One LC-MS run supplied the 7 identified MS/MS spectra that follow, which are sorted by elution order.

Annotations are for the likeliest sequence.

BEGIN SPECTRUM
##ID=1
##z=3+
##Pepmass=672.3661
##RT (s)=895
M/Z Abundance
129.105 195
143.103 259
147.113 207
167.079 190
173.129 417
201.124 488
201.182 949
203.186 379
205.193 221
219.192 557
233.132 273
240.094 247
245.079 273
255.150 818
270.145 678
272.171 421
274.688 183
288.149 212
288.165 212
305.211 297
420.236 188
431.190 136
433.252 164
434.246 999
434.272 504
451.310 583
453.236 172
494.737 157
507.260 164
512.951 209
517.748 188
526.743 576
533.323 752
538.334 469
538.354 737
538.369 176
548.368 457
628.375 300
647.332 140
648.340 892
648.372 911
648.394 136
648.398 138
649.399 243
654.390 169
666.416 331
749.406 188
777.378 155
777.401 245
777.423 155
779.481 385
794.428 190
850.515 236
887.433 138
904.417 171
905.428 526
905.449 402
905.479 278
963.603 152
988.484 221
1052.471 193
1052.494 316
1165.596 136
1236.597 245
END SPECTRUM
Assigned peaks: y1 at 451.310; y2 at 538.354; y3 at 666.416; y4 at 779.481; y5 at 850.515; y6 at 963.603; b1 at 434.246; b2 at 533.323; b3 at 648.340; b4 at 777.401; b5 at 905.449; b6 at 1052.494; b8 at 1236.597; y3-18 at 648.398; b5-18 at 887.433; b6-64 at 988.484; cleaved tag at 305.211
Rank 1: (itraq8)-EVDEQM(ox)LAIQSK(itraq8) - 99%
Calculated mass: 2014.0866 Da | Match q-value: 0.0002

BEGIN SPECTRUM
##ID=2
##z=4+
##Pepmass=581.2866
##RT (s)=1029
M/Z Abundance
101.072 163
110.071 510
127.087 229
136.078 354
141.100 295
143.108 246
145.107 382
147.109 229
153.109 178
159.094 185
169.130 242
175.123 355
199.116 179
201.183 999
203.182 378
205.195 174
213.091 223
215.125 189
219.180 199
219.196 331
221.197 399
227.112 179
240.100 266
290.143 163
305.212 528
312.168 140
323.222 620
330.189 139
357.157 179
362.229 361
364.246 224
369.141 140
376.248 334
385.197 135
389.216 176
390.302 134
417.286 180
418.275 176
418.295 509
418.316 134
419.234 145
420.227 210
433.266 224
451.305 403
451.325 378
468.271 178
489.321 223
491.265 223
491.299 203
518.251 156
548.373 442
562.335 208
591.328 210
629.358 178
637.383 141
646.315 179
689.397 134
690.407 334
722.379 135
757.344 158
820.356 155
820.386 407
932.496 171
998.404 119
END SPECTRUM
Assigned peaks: y2 at 290.143; y3 at 389.216; y4 at 518.251; y5 at 646.315; b1 at 418.295; b5 at 690.407; y6-17 at 757.344; a1 at 390.302; a3 at 548.373; Imm-Y at 136.078; cleaved tag at 305.212
Rank 1: (itraq8)-LASGGPVDTGPEYQQEVDR - 90%
Calculated mass: 2321.1442 Da | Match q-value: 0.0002 | From protein: ATP synthase peripheral stalk subunit F6, mitochondrial (Atp5pf, P21571)

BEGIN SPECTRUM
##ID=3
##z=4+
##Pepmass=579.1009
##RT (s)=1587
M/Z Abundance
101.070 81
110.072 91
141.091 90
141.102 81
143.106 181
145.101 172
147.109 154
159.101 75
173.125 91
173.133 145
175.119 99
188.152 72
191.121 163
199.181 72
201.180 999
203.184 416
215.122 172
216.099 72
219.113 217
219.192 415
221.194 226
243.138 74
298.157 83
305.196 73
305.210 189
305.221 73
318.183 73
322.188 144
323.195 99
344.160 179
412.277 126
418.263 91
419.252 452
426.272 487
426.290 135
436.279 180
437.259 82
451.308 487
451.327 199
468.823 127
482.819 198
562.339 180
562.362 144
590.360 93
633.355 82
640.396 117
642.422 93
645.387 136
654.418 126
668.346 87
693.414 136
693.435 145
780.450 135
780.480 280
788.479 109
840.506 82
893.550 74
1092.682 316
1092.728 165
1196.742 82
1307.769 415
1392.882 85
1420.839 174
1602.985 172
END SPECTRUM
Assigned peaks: y1 at 451.327; y3 at 693.435; y4 at 780.480; y5 at 893.550; b1 at 419.252; b2(2+) at 426.290; b3(2+) at 482.819; b4 at 1092.682; b5(2+) at 590.360; b6 at 1307.769; b7 at 1420.839; y2-18 at 562.339; b6-18(2+) at 645.387; b9-18 at 1602.985; Imm-Q at 101.070; cleaved tag at 305.210
Rank 1: (itraq8)-NK(itraq8)LQSQLLSIEK(itraq8) - 99%
Calculated mass: 2312.4196 Da | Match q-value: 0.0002 | From protein: Dynamin-1 (Dnm1, P21575)

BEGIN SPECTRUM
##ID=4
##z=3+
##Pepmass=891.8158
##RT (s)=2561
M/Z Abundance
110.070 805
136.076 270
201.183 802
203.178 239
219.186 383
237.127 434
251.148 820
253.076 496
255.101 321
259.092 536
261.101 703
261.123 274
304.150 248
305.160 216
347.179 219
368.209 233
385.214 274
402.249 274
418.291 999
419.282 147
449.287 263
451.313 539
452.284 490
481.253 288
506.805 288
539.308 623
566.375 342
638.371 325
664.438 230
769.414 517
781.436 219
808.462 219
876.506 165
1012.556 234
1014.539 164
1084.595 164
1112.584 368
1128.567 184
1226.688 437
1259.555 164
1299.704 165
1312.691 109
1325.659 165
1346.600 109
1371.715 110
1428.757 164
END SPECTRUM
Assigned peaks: y3 at 402.249; y4 at 539.308; y5 at 638.371; y6 at 769.414; y6(2+) at 385.214; y19(2+) at 1128.567; b1 at 418.291; b6 at 1012.556; b8 at 1226.688; b11(2+) at 781.436; Imm-H at 110.070; Imm-Y at 136.076
Rank 1: (itraq8)-LPRPEDTLTYADLDMVHLNR - 90%
Calculated mass: 2672.3899 Da | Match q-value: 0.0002

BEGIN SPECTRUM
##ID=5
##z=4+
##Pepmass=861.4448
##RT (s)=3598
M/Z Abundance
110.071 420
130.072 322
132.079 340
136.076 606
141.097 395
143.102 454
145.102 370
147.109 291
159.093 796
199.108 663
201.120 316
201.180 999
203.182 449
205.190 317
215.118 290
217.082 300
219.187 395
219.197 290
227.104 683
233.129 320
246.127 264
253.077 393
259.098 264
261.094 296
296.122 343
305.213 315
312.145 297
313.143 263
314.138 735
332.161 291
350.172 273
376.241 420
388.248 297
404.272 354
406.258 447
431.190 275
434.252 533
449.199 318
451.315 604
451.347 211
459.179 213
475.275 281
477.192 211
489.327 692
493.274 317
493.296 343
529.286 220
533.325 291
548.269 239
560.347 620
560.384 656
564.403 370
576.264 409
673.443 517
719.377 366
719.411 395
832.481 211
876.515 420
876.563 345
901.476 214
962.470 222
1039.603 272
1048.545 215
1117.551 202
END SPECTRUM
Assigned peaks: y1 at 451.315; y2 at 564.403; y6 at 1039.603; b1 at 406.258; b2 at 493.296; b4 at 719.377; b5 at 832.481; b7 at 1048.545; b2-18 at 475.275; b6-18 at 901.476; b8-18 at 1117.551; SYV-18 internal at 332.161; SYV internal at 350.172; PESY internal at 477.192; PESYV internal at 576.264; Imm-Y at 136.076; Imm-W at 159.093; cleaved tag at 305.213
Rank 1: (itraq8)-TSPELSESC(cam)SWFPESYVIYPTNLK(itraq8) - 90%
Calculated mass: 3441.7264 Da | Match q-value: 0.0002 | From protein: Tubulin--tyrosine ligase (Ttl, G3V8C8)

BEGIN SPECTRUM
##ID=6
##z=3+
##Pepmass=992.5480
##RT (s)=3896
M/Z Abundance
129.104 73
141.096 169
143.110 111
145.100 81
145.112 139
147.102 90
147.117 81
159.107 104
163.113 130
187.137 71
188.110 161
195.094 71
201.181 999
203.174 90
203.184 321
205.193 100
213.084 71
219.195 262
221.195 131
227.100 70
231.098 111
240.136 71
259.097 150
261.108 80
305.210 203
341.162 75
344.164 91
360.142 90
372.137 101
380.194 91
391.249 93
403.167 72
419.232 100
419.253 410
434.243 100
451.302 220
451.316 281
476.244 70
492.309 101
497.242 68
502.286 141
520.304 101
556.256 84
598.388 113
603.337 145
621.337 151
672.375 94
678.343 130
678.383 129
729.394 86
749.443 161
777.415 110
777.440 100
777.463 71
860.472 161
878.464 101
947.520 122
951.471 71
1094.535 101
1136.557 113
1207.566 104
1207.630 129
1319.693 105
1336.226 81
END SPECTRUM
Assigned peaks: y1 at 451.316; y2 at 598.388; y4 at 860.472; b1 at 419.253; b2 at 520.304; b4 at 678.383; b5 at 777.440; b8 at 1136.557; b9 at 1207.630; b2-18 at 502.286; b3-18 at 603.337; a2 at 492.309; a5 at 749.443; TEE internal at 360.142
Rank 1: (itraq8)-NTTGVTEEALK(itraq8)EFSMMFK(itraq8) - 99%
Calculated mass: 2974.5912 Da | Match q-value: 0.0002

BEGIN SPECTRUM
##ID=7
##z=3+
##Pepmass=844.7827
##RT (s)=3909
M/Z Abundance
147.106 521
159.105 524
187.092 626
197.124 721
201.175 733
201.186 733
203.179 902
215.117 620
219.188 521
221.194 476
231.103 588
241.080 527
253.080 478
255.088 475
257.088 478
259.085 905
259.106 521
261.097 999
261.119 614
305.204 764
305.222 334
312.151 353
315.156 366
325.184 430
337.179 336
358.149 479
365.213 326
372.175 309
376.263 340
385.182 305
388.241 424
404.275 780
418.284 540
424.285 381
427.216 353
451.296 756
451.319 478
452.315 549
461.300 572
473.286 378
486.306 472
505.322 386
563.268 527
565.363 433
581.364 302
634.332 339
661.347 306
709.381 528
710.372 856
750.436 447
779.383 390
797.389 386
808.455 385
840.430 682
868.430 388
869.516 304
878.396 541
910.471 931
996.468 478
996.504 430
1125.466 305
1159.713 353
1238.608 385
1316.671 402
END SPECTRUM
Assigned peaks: y1 at 451.319; b3 at 710.372; b5 at 868.430; b6 at 996.504; b8 at 1238.608; a1 at 424.285
Rank 1: (itraq8)-FEETGQELTELLEEEK(itraq8) - 90%
Calculated mass: 2531.3104 Da | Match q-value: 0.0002 | From protein: ADP-ribosylation factor-like protein 3 (Arl3, P37996)

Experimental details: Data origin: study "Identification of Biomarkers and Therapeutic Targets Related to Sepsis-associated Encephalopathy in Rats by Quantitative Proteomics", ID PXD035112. Source species: Rattus norvegicus. The sample: strain: Sprague-Dawley; material: whole brain tissue; time: 24 h after surgery; mixed groups: cecal ligation and puncture sepsis and sham surgery. The protein sample was treated with trypsin for digestion. The data come from TripleTOF 5600.